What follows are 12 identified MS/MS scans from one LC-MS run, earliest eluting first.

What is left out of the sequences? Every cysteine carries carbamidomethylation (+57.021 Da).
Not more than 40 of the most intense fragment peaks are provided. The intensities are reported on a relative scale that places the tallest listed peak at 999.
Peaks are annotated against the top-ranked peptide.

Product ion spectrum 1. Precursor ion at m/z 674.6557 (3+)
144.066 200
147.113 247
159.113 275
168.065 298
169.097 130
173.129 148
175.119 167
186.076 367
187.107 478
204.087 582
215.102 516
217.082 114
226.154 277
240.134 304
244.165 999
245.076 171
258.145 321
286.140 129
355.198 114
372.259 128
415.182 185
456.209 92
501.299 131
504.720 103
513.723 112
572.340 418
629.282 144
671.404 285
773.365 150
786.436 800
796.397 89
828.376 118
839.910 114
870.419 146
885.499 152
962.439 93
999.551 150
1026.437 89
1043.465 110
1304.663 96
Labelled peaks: 244.17 -> y2, 786.44 -> y7, 215.10 -> b2, 187.11 -> y3 2+, 226.15 -> y2-H2O, 147.11 -> y1, 415.18 -> internal DAVE, 286.14 -> internal DAV, 355.20 -> y3-H2O, 839.91 -> y16 2+, 1304.66 -> y12, 796.40 -> y15 2+
Candidate: VDESDATSTDSKKDAVEPK
Confidence in the match: probable, 90%
Also possible: n/a

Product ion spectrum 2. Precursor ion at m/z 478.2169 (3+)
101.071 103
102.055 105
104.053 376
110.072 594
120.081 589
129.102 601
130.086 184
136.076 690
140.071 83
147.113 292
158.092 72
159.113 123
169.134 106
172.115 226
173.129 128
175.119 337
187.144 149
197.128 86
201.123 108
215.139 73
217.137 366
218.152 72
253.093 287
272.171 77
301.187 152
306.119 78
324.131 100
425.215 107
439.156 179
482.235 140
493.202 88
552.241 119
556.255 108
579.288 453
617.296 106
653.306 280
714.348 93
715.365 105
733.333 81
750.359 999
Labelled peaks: 750.36 -> y6, 136.08 -> immonium Y, 110.07 -> immonium H, 104.05 -> immonium M, 217.14 -> a2, 175.12 -> y1, 253.09 -> internal HD, 653.31 -> y5, 439.16 -> internal GEHD, 556.26 -> y4, 425.22 -> y3, 102.06 -> immonium E, 324.13 -> internal GEH, 733.33 -> y6-NH3, 306.12 -> internal GEH-H2O, 158.09 -> y1-NH3
Candidate: MLGEHDPPMSYR
Confidence in the match: probable, 90%
Also possible: n/a

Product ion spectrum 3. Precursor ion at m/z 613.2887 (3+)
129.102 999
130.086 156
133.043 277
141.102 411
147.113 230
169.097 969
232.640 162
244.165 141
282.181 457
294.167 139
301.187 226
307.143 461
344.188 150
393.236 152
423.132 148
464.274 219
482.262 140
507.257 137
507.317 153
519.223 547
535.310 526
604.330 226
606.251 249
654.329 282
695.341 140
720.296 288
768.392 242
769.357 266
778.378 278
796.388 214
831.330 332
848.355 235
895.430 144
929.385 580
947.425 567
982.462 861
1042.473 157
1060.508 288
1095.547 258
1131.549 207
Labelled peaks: 129.10 -> y1-H2O, 929.39 -> y7, 535.31 -> b5, 654.33 -> y5, 778.38 -> b7-H2O, 133.04 -> immonium C(cam), 769.36 -> y6, 768.39 -> a7, 147.11 -> y1, 464.27 -> b4, 796.39 -> b7, 232.64 -> b4 2+, 1042.47 -> y8, 130.09 -> y1-NH3, 507.32 -> a5, 393.24 -> b3, 423.13 -> internal CDF, 695.34 -> b6, 294.17 -> b2, 507.26 -> y4
Candidate: RHVAACTLCDFCSLK
Confidence in the match: secure, 99%
Also possible: n/a

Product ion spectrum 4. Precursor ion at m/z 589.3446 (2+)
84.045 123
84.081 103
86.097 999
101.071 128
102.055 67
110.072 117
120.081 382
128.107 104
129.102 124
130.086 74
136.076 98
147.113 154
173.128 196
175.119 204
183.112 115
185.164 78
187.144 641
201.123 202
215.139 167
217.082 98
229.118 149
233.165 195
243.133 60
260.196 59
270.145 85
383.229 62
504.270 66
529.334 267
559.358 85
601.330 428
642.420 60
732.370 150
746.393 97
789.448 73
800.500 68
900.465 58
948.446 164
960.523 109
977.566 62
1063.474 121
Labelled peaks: 86.10 -> immonium L/I, 120.08 -> immonium F, 529.33 -> y5, 201.12 -> b2, 173.13 -> a2, 147.11 -> y1, 129.10 -> y1-H2O, 183.11 -> b2-H2O, 84.08 -> immonium K-NH3, 270.15 -> b3-H2O, 130.09 -> y1-NH3, 977.57 -> y9, 383.23 -> internal LPTA, 642.42 -> y6, 260.20 -> y2
Candidate: VTSTFLPTAIK
Confidence in the match: secure, 99%
Also possible: n/a

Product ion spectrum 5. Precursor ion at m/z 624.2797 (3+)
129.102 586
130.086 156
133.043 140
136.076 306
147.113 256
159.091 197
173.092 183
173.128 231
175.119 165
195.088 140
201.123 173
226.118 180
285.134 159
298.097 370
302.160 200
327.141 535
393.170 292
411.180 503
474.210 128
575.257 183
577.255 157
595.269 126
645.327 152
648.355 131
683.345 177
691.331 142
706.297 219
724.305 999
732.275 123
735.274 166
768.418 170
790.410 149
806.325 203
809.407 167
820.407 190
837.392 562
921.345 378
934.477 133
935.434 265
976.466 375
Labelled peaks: 724.31 -> b6, 837.39 -> b7, 327.14 -> y3, 411.18 -> b3, 921.35 -> y8, 298.10 -> b2, 393.17 -> b3-H2O, 706.30 -> b6-H2O, 806.33 -> y7, 575.26 -> y5, 285.13 -> internal FH, 577.26 -> b5-H2O, 133.04 -> immonium C(cam), 195.09 -> internal HG, 474.21 -> y4, 595.27 -> b5
Candidate: HCLPSELLDACTFHGN
Confidence in the match: secure, 99%
Also possible: n/a

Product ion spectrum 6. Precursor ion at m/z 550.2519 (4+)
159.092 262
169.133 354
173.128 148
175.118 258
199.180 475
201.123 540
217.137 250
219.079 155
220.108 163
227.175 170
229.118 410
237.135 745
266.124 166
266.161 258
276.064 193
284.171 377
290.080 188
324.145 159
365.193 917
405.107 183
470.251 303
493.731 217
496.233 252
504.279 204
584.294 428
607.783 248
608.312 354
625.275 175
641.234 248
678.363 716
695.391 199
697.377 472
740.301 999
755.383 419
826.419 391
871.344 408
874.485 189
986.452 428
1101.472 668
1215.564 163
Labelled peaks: 740.30 -> b6, 365.19 -> b3, 237.14 -> b2, 1101.47 -> y8, 201.12 -> internal LD-CO, 199.18 -> internal IL-CO, 697.38 -> y5, 584.29 -> y4, 986.45 -> y7, 229.12 -> internal LD, 871.34 -> b7, 826.42 -> y6, 284.17 -> y2, 470.25 -> y3, 159.09 -> immonium W, 266.16 -> y2-H2O, 496.23 -> b4, 607.78 -> y9 2+, 493.73 -> y7 2+, 276.06 -> internal DC, 290.08 -> internal CE, 405.11 -> internal DCE, 625.28 -> b5, 227.18 -> internal IL, 266.12 -> internal HQ, 324.15 -> internal WH
Candidate: VHQMEDMILDCELNWHK
Confidence in the match: secure, 99%
Also possible: n/a

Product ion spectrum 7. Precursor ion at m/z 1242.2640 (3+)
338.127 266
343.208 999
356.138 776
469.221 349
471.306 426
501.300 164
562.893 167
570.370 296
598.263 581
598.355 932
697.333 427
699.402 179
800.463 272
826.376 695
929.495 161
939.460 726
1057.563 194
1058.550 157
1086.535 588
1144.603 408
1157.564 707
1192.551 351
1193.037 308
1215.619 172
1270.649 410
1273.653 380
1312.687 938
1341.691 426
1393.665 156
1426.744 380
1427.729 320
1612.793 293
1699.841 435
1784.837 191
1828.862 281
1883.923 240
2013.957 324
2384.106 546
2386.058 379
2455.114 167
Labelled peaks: 343.21 -> y3, 1312.69 -> y12, 356.14 -> b3, 939.46 -> b8, 1157.56 -> b10, 826.38 -> b7, 1086.54 -> b9, 598.26 -> b5, 2384.11 -> y23, 1699.84 -> y16, 697.33 -> b6, 1341.69 -> b12, 471.31 -> y4, 1270.65 -> b11, 1144.60 -> y10, 1426.74 -> y13, 1192.55 -> y23 2+, 469.22 -> b4, 2013.96 -> y19, 570.37 -> y5, 1612.79 -> y15, 1828.86 -> y17, 800.46 -> y7, 338.13 -> b3-H2O, 1057.56 -> y9, 699.40 -> y6, 1215.62 -> y11, 2455.11 -> y24, 929.50 -> y8, 1393.67 -> y27 2+
Candidate: SMHLEVEIFALAPDSAGQESGENPASQETEVKPAR
Confidence in the match: secure, 99%
Also possible: n/a

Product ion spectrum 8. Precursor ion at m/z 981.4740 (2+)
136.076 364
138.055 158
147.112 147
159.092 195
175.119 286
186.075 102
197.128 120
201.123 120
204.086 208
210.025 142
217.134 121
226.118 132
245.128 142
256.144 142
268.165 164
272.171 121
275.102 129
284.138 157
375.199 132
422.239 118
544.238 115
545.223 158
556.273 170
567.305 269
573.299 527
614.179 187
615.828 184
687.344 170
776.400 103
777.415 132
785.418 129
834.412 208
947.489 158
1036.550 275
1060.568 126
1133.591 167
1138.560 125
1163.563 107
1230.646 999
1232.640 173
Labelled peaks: 573.30 -> y5, 136.08 -> immonium Y, 834.41 -> y7, 687.34 -> y6, 556.27 -> y5-NH3, 947.49 -> y8, 147.11 -> y1, 375.20 -> y3, 275.10 -> b2-H2O, 1060.57 -> y9
Candidate: EYGFQNYLIFNPTNNK
Confidence in the match: probable, 90%
Also possible: n/a

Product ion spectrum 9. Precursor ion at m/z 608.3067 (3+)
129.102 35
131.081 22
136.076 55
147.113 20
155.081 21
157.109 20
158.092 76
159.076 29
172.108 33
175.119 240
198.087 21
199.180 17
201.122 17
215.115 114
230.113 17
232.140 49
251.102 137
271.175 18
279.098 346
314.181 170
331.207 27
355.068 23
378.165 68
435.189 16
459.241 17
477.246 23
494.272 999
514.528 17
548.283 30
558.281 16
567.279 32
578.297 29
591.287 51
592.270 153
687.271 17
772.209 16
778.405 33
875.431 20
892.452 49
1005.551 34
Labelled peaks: 494.27 -> y9-H2O 2+, 892.45 -> y8, 129.10 -> y1-H2O, 1005.55 -> y9, 778.41 -> y7, 159.08 -> b2, 578.30 -> y5, 131.08 -> a2, 198.09 -> b3-H2O, 147.11 -> y1, 875.43 -> y8-NH3, 230.11 -> internal TQ, 687.27 -> b7-H2O, 201.12 -> y4-NH3 2+
Candidate: GTGEMTQLLNSLCTAVK
Confidence in the match: probable, 90%
Also possible: n/a

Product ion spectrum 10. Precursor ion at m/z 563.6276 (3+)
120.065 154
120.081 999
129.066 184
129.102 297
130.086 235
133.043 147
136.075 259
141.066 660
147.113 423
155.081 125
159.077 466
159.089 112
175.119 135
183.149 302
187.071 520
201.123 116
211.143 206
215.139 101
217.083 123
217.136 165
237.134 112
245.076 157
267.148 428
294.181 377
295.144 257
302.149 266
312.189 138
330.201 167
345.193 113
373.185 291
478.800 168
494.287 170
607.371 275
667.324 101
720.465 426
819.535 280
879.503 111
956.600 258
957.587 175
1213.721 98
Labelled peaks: 120.08 -> immonium F, 187.07 -> b2, 159.08 -> a2, 720.47 -> y6, 147.11 -> y1, 294.18 -> y2, 129.10 -> y1-H2O, 819.54 -> y7, 956.60 -> y8, 130.09 -> y1-NH3, 478.80 -> y8 2+, 245.08 -> internal DE, 133.04 -> immonium C(cam), 217.08 -> internal DE-CO, 201.12 -> internal LS, 237.13 -> internal VH, 1213.72 -> y11
Candidate: ADECASVHVLLSLFK
Confidence in the match: secure, 99%
Also possible: n/a

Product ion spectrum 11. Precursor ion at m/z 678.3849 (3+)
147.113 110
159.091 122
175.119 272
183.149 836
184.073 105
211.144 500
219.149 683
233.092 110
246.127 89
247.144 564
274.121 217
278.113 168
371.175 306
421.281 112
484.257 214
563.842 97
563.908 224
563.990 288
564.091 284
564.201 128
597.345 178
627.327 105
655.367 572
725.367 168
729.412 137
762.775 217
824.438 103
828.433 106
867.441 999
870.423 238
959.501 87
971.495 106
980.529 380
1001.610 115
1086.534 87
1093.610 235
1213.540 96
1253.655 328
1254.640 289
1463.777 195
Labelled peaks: 867.44 -> y7, 183.15 -> internal LP-CO, 219.15 -> a2, 655.37 -> y5, 247.14 -> b2, 211.14 -> internal LP, 980.53 -> y8, 1253.66 -> y10, 371.18 -> internal PIC, 175.12 -> y1, 1093.61 -> y9, 274.12 -> internal IC, 484.26 -> internal LPIC, 1463.78 -> y12, 597.35 -> internal PICII, 421.28 -> internal LPLP, 627.33 -> y10 2+, 246.13 -> internal IC-CO
Candidate: FVLPLPICIIPDHVFPR
Confidence in the match: secure, 99%
Also possible: n/a

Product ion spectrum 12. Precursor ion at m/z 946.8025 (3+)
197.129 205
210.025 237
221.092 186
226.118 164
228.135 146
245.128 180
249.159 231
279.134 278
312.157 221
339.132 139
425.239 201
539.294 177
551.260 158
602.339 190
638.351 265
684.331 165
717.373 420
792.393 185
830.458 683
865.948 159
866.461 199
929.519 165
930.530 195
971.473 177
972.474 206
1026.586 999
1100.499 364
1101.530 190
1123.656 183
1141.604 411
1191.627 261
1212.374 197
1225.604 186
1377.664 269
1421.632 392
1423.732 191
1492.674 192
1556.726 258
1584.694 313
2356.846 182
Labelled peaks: 1026.59 -> y9, 830.46 -> y7, 717.37 -> y6, 1141.60 -> y10, 1421.63 -> b12, 1584.69 -> b13, 638.35 -> internal PVIDNV, 425.24 -> internal IDPV, 930.53 -> y8 iso1, 221.09 -> b2, 929.52 -> y8
Candidate: YGTPFLFHDVDEYIDPVIDNVLEK
Confidence in the match: probable, 90%
Also possible: n/a

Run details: organism=Ovis aries. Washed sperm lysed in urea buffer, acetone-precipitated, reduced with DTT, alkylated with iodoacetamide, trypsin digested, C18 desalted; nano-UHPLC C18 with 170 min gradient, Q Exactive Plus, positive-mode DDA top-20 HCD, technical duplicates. Sample details: strain: hair sheep. Proteolytic enzyme: trypsin. Note that the instrument was Q Exactive Plus.